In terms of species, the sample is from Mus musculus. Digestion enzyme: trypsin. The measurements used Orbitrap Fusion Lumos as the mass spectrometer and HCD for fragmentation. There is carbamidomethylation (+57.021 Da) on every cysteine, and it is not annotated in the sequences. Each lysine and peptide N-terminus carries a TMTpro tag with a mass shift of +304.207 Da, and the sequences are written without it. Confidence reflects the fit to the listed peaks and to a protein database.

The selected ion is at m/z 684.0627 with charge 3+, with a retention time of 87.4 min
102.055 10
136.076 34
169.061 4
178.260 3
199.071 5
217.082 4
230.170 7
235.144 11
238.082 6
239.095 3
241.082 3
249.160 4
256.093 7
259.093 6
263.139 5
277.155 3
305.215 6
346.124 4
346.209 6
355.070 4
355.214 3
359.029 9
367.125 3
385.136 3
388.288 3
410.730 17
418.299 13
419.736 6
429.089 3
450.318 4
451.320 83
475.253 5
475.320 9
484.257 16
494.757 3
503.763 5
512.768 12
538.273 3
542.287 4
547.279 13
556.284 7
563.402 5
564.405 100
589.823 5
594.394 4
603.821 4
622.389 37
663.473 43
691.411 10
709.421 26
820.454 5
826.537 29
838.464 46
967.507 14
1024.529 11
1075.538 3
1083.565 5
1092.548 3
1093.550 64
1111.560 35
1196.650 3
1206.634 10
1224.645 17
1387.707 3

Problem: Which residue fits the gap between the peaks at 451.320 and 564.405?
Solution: Taking the difference yields 113.085, in agreement with leucine or isoleucine (L/I), residue mass 113.084.

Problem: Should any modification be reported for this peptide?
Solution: Negative.

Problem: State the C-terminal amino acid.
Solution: Lysine (K).

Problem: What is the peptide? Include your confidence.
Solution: LGFSEEGSLYVLK (99%)

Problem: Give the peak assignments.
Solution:
mz,ion
451.320,y1
564.405,y2
663.473,y3
826.537,y4
418.299,b1
475.320,b2
622.389,b3
709.421,b4
838.464,b5
967.507,b6
1024.529,b7
1111.560,b8
1224.645,b9
1387.707,b10
691.411,b4-H2O
820.454,b5-H2O
1093.550,b8-H2O
1206.634,b9-H2O
594.394,a3
1083.565,a8
1196.650,a9
199.071,int SE-H2O
217.082,int SE
235.144,int YV-CO
241.082,int EE-H2O
249.160,int LY-CO
259.093,int EE
263.139,int YV
277.155,int LY
346.124,int SEE
102.055,E immonium
136.076,Y immonium
305.215,intact tag